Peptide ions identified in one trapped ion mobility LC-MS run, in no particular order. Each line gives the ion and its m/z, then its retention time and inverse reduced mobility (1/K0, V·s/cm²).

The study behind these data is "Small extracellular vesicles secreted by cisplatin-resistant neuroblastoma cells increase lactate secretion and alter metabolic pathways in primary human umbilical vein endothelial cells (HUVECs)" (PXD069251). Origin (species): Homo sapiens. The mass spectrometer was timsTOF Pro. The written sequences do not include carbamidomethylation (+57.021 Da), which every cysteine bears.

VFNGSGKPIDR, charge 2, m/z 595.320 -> 1/K0 0.959, RT 11.0 min
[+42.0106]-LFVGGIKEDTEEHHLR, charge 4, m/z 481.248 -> 1/K0 0.775, RT 28.4 min
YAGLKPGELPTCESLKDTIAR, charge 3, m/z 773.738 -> 1/K0 0.991, RT 31.7 min
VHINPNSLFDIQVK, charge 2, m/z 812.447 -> 1/K0 1.078, RT 39.0 min
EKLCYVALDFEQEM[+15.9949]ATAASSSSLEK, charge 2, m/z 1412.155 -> 1/K0 1.341, RT 38.4 min
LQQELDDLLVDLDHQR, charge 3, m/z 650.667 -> 1/K0 0.925, RT 45.3 min
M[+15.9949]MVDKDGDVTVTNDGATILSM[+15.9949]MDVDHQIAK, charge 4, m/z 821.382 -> 1/K0 1.082, RT 36.5 min
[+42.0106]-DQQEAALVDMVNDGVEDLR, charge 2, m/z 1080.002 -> 1/K0 1.223, RT 53.3 min
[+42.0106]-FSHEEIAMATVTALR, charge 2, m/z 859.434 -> 1/K0 1.109, RT 42.7 min
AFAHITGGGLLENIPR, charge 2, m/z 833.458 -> 1/K0 1.094, RT 36.4 min
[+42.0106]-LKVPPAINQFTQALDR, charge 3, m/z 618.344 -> 1/K0 0.823, RT 47.4 min
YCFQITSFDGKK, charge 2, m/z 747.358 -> 1/K0 1.028, RT 29.4 min
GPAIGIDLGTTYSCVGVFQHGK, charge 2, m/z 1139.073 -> 1/K0 1.326, RT 41.0 min
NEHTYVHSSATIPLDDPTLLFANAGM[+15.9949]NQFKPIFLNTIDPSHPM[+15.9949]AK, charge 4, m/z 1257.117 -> 1/K0 1.312, RT 50.3 min
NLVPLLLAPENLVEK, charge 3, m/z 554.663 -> 1/K0 0.882, RT 53.8 min
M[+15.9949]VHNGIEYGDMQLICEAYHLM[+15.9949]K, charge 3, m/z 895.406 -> 1/K0 1.139, RT 39.3 min
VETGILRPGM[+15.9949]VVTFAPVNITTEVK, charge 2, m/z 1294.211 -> 1/K0 1.360, RT 44.6 min
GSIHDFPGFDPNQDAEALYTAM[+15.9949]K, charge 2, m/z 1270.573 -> 1/K0 1.294, RT 39.3 min
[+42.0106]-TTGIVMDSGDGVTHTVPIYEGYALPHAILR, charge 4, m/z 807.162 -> 1/K0 1.078, RT 44.0 min
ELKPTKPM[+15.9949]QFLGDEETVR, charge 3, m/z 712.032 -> 1/K0 0.912, RT 22.7 min
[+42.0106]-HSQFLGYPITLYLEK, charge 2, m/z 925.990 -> 1/K0 1.131, RT 50.7 min
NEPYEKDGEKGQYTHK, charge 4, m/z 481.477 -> 1/K0 0.764, RT 7.7 min
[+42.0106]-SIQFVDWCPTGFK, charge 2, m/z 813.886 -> 1/K0 1.043, RT 50.1 min
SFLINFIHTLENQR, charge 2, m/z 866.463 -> 1/K0 1.145, RT 52.1 min
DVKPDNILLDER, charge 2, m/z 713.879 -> 1/K0 0.996, RT 28.3 min
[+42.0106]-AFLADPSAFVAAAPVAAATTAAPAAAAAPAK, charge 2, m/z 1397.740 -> 1/K0 1.405, RT 54.5 min
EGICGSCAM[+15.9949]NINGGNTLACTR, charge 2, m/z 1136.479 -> 1/K0 1.192, RT 23.5 min
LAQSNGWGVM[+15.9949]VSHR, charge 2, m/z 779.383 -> 1/K0 1.085, RT 19.0 min
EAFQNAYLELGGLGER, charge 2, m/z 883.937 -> 1/K0 1.091, RT 42.8 min
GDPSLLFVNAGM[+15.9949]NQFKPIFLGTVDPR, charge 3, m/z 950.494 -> 1/K0 1.176, RT 52.3 min
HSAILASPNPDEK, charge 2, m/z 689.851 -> 1/K0 0.961, RT 13.9 min
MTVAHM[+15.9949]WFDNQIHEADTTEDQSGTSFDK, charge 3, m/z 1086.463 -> 1/K0 1.060, RT 31.2 min
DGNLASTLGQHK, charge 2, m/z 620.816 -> 1/K0 0.941, RT 15.8 min
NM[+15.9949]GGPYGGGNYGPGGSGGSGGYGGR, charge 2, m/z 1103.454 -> 1/K0 1.140, RT 17.5 min
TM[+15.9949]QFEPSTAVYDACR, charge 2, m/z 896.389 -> 1/K0 1.087, RT 26.8 min
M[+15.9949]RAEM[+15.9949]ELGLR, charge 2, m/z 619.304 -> 1/K0 0.934, RT 13.6 min
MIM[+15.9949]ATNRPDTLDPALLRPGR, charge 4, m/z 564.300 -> 1/K0 0.879, RT 29.2 min
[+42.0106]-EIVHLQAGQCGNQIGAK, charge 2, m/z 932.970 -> 1/K0 1.120, RT 26.7 min
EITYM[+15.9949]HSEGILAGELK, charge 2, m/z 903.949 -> 1/K0 1.132, RT 30.0 min
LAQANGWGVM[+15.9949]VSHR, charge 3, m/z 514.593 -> 1/K0 0.828, RT 19.9 min
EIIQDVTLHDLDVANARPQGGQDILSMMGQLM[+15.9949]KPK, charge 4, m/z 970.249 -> 1/K0 1.155, RT 47.8 min
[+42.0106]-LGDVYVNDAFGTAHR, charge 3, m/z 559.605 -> 1/K0 0.863, RT 34.1 min
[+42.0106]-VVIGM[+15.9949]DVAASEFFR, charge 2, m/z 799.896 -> 1/K0 1.042, RT 51.4 min
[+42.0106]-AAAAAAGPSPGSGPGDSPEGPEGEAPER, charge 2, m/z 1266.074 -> 1/K0 1.276, RT 25.4 min
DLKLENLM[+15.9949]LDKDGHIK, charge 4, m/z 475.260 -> 1/K0 0.776, RT 27.2 min
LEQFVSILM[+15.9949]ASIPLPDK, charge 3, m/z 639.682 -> 1/K0 0.900, RT 56.2 min
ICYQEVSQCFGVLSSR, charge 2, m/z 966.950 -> 1/K0 1.137, RT 39.3 min
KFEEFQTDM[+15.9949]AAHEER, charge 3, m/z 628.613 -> 1/K0 0.886, RT 14.2 min
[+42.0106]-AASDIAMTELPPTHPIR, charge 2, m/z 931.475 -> 1/K0 1.179, RT 31.9 min
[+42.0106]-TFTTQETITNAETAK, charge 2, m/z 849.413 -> 1/K0 1.091, RT 28.5 min
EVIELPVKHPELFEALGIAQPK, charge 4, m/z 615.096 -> 1/K0 0.893, RT 46.0 min
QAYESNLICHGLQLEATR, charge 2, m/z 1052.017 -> 1/K0 1.246, RT 33.3 min
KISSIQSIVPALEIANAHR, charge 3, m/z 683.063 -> 1/K0 0.990, RT 37.5 min
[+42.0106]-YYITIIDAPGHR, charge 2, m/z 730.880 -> 1/K0 1.051, RT 42.7 min
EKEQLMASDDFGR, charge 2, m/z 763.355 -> 1/K0 1.007, RT 20.2 min
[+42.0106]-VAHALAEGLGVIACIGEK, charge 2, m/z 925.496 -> 1/K0 1.242, RT 53.4 min
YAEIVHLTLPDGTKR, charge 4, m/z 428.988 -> 1/K0 0.809, RT 29.3 min
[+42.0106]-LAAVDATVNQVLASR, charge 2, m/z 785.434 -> 1/K0 1.069, RT 46.6 min
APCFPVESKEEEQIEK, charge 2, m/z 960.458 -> 1/K0 1.133, RT 23.6 min